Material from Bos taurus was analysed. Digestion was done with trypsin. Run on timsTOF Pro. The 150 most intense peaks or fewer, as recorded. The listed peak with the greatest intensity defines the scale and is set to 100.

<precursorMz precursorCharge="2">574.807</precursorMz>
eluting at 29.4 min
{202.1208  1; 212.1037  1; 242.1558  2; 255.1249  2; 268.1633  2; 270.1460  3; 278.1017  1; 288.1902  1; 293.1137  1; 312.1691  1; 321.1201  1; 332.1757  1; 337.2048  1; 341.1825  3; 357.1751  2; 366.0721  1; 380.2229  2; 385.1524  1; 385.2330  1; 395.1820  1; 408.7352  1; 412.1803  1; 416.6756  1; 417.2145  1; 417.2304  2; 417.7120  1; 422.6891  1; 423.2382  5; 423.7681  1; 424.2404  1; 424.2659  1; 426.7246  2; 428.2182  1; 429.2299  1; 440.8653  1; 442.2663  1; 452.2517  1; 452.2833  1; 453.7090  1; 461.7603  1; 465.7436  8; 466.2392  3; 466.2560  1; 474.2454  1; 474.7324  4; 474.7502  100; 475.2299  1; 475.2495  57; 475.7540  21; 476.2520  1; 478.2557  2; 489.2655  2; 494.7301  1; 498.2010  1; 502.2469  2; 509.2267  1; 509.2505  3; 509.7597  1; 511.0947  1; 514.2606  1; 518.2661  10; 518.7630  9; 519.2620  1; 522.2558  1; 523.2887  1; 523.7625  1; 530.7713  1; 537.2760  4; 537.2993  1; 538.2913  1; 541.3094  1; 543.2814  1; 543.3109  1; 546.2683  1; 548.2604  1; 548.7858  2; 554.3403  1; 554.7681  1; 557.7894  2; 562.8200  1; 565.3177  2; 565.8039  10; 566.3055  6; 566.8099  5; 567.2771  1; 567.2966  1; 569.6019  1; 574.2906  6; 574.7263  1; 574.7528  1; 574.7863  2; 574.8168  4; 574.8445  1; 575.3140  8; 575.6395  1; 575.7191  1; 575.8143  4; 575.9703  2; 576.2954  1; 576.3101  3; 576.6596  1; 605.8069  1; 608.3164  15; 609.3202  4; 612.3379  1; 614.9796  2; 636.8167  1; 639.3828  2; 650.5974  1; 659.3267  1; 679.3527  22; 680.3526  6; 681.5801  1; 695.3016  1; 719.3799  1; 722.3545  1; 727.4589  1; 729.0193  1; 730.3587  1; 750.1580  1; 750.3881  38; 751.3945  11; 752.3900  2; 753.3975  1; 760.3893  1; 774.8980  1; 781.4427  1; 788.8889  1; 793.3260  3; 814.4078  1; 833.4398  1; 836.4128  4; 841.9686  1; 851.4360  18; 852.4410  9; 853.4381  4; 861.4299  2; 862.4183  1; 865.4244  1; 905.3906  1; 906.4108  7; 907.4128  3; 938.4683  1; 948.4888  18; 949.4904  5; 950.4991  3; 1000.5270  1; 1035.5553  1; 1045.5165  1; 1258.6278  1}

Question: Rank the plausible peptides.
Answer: LSPTAAANFTR
Assignment confidence: high, 99%

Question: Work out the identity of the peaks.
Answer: int. PTA (270.1460) | int. PTAA (341.1825) | int. SPTA (357.1751) | y8-18^2+ (417.2145) | y8-17^2+ (417.7120) | y3 (423.2382) | y3 isotope (424.2404) | b5-18 (452.2517) | y9-18^2+ (465.7436) | y9-17^2+ (466.2392) | y9^2+ (474.7502) | y9^2+ isotope (475.2495) | y9^2+ 2nd isotope (475.7540) | y9^2+ 3rd isotope (476.2520) | y10-17^2+ (509.7597) | y10^2+ (518.2661) | y10^2+ isotope (518.7630) | y10^2+ 2nd isotope (519.2620) | b6-18 (523.2887) | y4 (537.2760) | prec-18^2+ (565.8039) | prec-18^2+ isotope (566.3055) | prec-18^2+ 2nd isotope (566.8099) | y5 (608.3164) | y5 isotope (609.3202) | b7 (612.3379) | y6 (679.3527) | y6 isotope (680.3526) | y7 (750.3881) | y7 isotope (751.3945) | y8-18 (833.4398) | y8 (851.4360) | y8 isotope (852.4410) | y8 2nd isotope (853.4381) | y9 (948.4888) | y9 isotope (949.4904) | y9 2nd isotope (950.4991)

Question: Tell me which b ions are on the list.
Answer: b7.